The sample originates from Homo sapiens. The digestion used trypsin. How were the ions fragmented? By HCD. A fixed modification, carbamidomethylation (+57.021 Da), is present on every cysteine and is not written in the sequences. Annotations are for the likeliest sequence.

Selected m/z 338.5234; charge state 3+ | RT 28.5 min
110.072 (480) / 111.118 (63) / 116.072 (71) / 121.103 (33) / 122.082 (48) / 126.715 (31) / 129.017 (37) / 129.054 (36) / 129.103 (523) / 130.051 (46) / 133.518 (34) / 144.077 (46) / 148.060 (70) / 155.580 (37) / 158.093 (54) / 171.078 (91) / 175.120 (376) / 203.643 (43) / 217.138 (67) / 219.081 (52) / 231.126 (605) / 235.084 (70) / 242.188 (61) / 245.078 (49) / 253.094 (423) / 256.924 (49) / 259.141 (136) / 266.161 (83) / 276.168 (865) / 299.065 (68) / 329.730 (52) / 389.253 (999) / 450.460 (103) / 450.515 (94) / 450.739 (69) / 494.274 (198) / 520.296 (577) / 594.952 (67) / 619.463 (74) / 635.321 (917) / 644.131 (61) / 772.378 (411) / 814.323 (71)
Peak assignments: {"175.12": "y(1)", "276.17": "y(2)", "389.25": "y(3)", "520.30": "y(4)", "635.32": "y(5)", "772.38": "y(6)", "450.74": "y(7)++", "242.19": "b(2)", "494.27": "b(4)", "158.09": "y(1)-NH3", "259.14": "y(2)-NH3", "253.09": "HD internal", "266.16": "KH internal", "110.07": "immonium H"}
Ranking:
1) LKHDMLTR | 99%
Modifications: none; Precursor mass error: -0.4 ppm; Bonds covered: 7 of 7; Protein match: RAD50-interacting protein 1 (RINT1, Q6NUQ1); Position in protein: 602-609; Measured neutral mass: 1012.548 Da; Residues whose order the peaks leave open: none